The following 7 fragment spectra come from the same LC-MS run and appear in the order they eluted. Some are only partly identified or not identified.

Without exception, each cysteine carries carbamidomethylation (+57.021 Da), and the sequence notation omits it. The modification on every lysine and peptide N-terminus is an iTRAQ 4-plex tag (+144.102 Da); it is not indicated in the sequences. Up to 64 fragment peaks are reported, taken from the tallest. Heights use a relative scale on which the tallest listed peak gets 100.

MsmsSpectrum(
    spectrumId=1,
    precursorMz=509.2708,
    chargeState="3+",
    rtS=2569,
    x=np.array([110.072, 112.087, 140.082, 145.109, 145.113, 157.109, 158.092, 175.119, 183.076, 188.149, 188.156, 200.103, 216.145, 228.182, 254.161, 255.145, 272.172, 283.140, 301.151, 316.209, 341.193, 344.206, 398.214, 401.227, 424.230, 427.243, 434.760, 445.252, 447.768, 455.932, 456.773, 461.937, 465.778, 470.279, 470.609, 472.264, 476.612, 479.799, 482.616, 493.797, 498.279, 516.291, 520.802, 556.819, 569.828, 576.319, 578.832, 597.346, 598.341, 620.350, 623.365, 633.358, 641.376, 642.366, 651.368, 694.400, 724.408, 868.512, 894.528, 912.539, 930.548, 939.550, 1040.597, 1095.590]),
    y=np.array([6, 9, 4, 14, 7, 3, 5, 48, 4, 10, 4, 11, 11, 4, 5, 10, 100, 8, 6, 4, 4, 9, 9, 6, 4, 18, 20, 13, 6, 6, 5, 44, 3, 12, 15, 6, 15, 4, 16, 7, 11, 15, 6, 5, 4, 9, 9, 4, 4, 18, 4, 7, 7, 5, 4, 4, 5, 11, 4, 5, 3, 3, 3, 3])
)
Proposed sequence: AQTAPTKTS[Phospho]PR - firm, 98%
Modified residues: phosphorylation on S9
Calculated mass: 1524.7905 Da
Matched intensity: 53%
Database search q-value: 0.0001
Fragment annotation:
175.12 → y1 +R
272.17 → y2 +P
216.15 → b1 +A
344.21 → b2 +Q
445.25 → b3 +T
516.29 → b4 +A
493.80 → b7 2+ +PTK
157.11 → y1-H2O
158.09 → y1-NH3
254.16 → y2-H2O
255.15 → y2-NH3
341.19 → y3-H3PO4
912.54 → y7-H3PO4
456.77 → y7-H3PO4 2+
427.24 → b3-H2O
498.28 → b4-H2O
578.83 → b9-H3PO4 2+
188.15 → a1
316.21 → a2
476.61 → prec-H3PO4 3+
283.14 → QTA-H2O internal
301.15 → QTA internal
112.09 → immonium R-NH3
145.11 → whole tag

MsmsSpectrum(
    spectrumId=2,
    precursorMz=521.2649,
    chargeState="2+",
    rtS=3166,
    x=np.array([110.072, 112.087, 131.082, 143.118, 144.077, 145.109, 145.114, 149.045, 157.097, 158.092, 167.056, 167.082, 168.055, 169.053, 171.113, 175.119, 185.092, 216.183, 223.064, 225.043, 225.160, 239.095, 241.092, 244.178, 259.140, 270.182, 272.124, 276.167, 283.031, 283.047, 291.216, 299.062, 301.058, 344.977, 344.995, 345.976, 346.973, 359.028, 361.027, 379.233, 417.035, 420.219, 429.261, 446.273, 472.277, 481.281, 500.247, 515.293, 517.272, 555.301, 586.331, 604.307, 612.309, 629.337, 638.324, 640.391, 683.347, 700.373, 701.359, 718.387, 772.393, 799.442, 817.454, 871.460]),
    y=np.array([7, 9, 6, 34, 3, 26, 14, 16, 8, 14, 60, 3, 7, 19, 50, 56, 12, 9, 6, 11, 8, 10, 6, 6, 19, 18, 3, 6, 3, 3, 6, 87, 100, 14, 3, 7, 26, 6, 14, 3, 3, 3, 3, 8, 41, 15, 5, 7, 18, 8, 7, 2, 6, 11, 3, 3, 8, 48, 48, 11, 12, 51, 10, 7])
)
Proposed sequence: VANS[Phospho]GITR - firm, 99%
Modified residues: phosphorylation on S4
Calculated mass: 1040.5138 Da
Matched intensity: 26%
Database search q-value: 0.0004
Fragment annotation:
175.12 → y1 +R
276.17 → y2 +T
446.27 → y4 +GI
244.18 → b1 +V
429.26 → b3 +AN
158.09 → y1-NH3
259.14 → y2-NH3
515.29 → y5-H3PO4
629.34 → y6-H3PO4
700.37 → y7-H3PO4
555.30 → b5-H3PO4
216.18 → a1
472.28 → prec-H3PO4 2+
112.09 → immonium R-NH3
145.11 → whole tag

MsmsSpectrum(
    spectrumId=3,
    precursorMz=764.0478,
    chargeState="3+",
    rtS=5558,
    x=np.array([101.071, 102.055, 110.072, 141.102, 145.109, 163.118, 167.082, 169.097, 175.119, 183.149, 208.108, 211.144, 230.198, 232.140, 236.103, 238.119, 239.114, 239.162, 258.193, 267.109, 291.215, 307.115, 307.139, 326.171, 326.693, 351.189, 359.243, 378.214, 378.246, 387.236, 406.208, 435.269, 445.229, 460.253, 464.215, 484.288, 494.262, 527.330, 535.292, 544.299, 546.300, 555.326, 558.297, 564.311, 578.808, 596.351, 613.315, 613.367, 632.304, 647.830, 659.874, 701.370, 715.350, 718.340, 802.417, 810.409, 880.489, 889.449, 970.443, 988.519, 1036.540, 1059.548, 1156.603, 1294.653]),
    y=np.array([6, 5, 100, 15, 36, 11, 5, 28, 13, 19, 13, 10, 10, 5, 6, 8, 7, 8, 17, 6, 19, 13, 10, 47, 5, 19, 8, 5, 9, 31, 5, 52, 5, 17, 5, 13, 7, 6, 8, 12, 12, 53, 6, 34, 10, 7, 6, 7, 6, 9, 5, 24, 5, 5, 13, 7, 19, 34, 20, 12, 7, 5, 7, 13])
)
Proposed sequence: LEPAPLDSS[Phospho]PAVSTHEGSK - good, 90%; or LEPAPLDS[Phospho]SPAVSTHEGSK - speculative, 5%
These differ only in where the modification sits.
Modified residues: phosphorylation on S9
Calculated mass: 2289.1133 Da
Matched intensity: 74%
Fragment annotation (top candidate):
291.22 → y1 +K
378.25 → y2 +S
435.27 → y3 +G
564.31 → y4 +E
701.37 → y5 +H
351.19 → y5 2+
802.42 → y6 +T
889.45 → y7 +S
445.23 → y7 2+
988.52 → y8 +V
1059.55 → y9 +A
1156.60 → y10 +P
578.81 → y10 2+
258.19 → b1 +L
387.24 → b2 +E
484.29 → b3 +P
555.33 → b4 +A
880.49 → b7 +PLD
546.30 → y4-H2O
613.32 → y11-H3PO4 2+
1036.54 → b9-H3PO4
230.20 → a1
359.24 → a2
527.33 → a4
141.10 → PA-CO internal
169.10 → PA internal
183.15 → PL-CO internal
211.14 → PL internal
239.11 → TH internal
267.11 → HE internal
326.17 → PLD internal
494.26 → PAPLD internal
102.06 → immonium E
110.07 → immonium H
145.11 → whole tag

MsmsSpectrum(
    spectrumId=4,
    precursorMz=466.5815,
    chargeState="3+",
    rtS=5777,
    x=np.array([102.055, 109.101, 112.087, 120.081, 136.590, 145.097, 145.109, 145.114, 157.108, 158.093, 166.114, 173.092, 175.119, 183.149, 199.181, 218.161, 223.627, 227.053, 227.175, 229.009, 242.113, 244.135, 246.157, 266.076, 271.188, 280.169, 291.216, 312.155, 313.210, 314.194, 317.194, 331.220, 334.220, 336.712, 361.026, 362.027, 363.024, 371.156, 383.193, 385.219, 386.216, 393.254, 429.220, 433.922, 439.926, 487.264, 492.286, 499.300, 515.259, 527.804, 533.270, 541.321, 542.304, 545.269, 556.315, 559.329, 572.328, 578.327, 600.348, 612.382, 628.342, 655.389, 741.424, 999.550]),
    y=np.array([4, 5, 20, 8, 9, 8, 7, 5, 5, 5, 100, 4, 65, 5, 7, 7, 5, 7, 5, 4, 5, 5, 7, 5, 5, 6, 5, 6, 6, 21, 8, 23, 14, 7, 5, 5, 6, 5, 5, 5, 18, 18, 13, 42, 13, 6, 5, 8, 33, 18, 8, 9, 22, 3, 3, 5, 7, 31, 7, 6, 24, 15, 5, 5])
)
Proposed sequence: TAS[Phospho]ELLLDRR - firm, 99%
Modified residues: phosphorylation on S3
Calculated mass: 1396.7197 Da
Matched intensity: 71%
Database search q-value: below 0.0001
Fragment annotation:
175.12 → y1 +R
331.22 → y2 +R
166.11 → y2 2+
223.63 → y3 2+ +D
559.33 → y4 +L
280.17 → y4 2+
336.71 → y5 2+ +L
393.25 → y6 2+ +L
246.16 → b1 +T
317.19 → b2 +A
157.11 → y1-H2O
158.09 → y1-NH3
313.21 → y2-H2O
314.19 → y2-NH3
429.22 → y3-NH3
541.32 → y4-H2O
542.30 → y4-NH3
655.39 → y5-NH3
492.29 → y8-H3PO4 2+
527.80 → y9-H3PO4 2+
386.22 → b3-H3PO4
515.26 → b4-H3PO4
628.34 → b5-H3PO4
741.42 → b6-H3PO4
218.16 → a1
433.92 → prec-H3PO4 3+
199.18 → LL-CO internal
227.18 → LL internal
385.22 → LDR internal
102.06 → immonium E
112.09 → immonium R-NH3
145.11 → whole tag

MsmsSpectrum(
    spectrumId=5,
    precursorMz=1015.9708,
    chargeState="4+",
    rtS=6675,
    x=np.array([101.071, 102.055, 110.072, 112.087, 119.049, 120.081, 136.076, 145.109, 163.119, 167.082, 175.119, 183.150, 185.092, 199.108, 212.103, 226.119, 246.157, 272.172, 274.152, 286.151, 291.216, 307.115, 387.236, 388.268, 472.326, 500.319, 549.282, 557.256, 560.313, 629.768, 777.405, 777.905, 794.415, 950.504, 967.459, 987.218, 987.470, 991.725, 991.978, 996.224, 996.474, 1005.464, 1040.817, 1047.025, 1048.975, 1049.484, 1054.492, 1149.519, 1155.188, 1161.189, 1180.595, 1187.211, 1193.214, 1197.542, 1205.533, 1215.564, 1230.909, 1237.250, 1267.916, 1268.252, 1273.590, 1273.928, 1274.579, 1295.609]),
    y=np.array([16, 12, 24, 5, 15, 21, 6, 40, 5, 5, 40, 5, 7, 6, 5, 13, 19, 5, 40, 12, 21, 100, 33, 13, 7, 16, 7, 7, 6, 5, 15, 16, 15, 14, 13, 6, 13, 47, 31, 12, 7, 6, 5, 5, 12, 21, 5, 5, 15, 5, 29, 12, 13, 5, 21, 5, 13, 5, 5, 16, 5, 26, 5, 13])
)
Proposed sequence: ELLS[Phospho]GSNPGRLSESPSESREGQEDDTEGVSFSAVQR - tentative, 55%; or ELLSGS[Phospho]NPGRLSESPSESREGQEDDTEGVSFSAVQR - speculative, 20%; or ELLSGSNPGRLSES[Phospho]PSESREGQEDDTEGVSFSAVQR - speculative, 15%
These differ only in where the modification sits.
Fragment annotation (top candidate):
175.12 → y1 +R
560.31 → y5
794.42 → y7 +SF
950.50 → y9 +GV
1180.60 → y11 +TE
1295.61 → y12 +D
1005.46 → y18 2+
1048.98 → y19 2+ +S
1205.53 → y22 2+ +PSE
274.15 → b1 +E
387.24 → b2 +L
500.32 → b3 +L
1197.54 → b21 2+
286.15 → y2-NH3
777.41 → b14-H3PO4 2+
246.16 → a1
472.33 → a3
101.07 → immonium Q
102.06 → immonium E
112.09 → immonium R-NH3
120.08 → immonium F
145.11 → whole tag
777.91 → b14-H3PO4 2+ isotope
1049.48 → y19 2+ isotope

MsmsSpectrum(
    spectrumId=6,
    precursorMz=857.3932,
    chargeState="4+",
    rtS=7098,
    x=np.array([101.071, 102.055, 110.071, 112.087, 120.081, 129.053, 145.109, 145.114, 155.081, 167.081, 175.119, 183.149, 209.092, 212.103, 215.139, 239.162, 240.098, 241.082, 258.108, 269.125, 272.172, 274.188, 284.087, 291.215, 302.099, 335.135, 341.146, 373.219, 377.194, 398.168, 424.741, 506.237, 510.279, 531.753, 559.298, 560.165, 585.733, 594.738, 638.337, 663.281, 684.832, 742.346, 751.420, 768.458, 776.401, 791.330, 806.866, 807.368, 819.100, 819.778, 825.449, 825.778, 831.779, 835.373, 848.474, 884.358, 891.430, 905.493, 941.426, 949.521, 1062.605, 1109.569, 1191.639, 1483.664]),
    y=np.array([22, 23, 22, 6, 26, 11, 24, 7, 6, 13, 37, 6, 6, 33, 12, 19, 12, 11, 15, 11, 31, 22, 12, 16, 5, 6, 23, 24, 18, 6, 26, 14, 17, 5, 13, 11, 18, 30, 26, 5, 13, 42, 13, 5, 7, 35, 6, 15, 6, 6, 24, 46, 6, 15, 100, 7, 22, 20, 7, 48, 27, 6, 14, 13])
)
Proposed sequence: YS[Phospho]EERESTFLDEGPNEQEITPLQHTPR - good, 90%
Modified residues: phosphorylation on S2
Calculated mass: 3425.5535 Da
Matched intensity: 69%
Fragment annotation:
175.12 → y1 +R
272.17 → y2 +P
373.22 → y3 +T
510.28 → y4 +H
638.34 → y5 +Q
751.42 → y6 +L
848.47 → y7 +P
424.74 → y7 2+
949.52 → y8 +T
1062.61 → y9 +I
1191.64 → y10 +E
791.33 → b11 2+
884.36 → b13 2+ +EG
377.19 → b2-H3PO4
506.24 → b3-H3PO4
594.74 → b8-H2O 2+
684.83 → b10-H3PO4 2+
742.35 → b11-H3PO4 2+
806.87 → b12-H3PO4 2+
835.37 → b13-H3PO4 2+
155.08 → GP internal
212.10 → PN internal
215.14 → IT internal
240.10 → EQ-H2O internal
258.11 → EQ internal
269.13 → GPN internal
284.09 → DEG-H2O internal
302.10 → DEG internal
341.15 → PNE internal
398.17 → EGPN internal
101.07 → immonium Q
102.06 → immonium E
110.07 → immonium H
112.09 → immonium R-NH3
120.08 → immonium F
145.11 → whole tag

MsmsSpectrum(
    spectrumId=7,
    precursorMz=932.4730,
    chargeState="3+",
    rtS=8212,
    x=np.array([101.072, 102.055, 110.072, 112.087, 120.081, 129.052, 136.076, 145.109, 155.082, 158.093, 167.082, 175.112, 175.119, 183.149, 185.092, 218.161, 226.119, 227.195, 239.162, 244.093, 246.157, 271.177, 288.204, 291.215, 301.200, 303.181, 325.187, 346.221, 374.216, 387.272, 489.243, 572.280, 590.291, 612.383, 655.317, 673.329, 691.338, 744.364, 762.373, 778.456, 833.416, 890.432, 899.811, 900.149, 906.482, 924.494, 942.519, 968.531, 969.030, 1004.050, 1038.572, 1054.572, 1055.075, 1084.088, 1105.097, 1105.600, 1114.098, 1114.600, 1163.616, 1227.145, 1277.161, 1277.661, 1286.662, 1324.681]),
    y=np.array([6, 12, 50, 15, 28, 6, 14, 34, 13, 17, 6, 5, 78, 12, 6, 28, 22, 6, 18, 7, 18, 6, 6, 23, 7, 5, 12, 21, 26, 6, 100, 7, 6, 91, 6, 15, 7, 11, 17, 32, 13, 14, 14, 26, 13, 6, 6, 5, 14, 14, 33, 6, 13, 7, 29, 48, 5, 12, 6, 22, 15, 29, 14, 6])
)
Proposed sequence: TGADTTAAGPLFQQRPYPS[Phospho]PGAVLR - firm, 99%
Modified residues: phosphorylation on S19
Calculated mass: 2794.3925 Da
Matched intensity: 73%
Fragment annotation:
175.12 → y1 +R
288.20 → y2 +L
387.27 → y3 +V
612.38 → y6 +PGA
246.16 → b1 +T
303.18 → b2 +G
374.22 → b3 +A
489.24 → b4 +D
590.29 → b5 +T
691.34 → b6 +T
762.37 → b7 +A
833.42 → b8 +A
890.43 → b9 +G
158.09 → y1-NH3
271.18 → y2-NH3
778.46 → y8-H3PO4
1038.57 → y10-H3PO4
968.53 → y18-H3PO4 2+
1004.05 → y19-H3PO4 2+
1054.57 → y20-H3PO4 2+
1105.10 → y21-H3PO4 2+
572.28 → b5-H2O
673.33 → b6-H2O
744.36 → b7-H2O
218.16 → a1
346.22 → a3
899.81 → prec-H3PO4 3+
155.08 → GP internal
226.12 → AGP internal
244.09 → GAD internal
325.19 → PGAV internal
101.07 → immonium Q
112.09 → immonium R-NH3
120.08 → immonium F
136.08 → immonium Y
145.11 → whole tag
900.15 → prec-H3PO4 3+ isotope
1055.08 → y20-H3PO4 2+ isotope
1105.60 → y21-H3PO4 2+ isotope

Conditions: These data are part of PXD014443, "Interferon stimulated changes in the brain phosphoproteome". The sample originates from Mus musculus. Conditions of this sample: material: primary astrocytes; extract: singly phosphorylated peptides; fraction: 2. The proteins underwent trypsin digestion. Instrument = Q Exactive.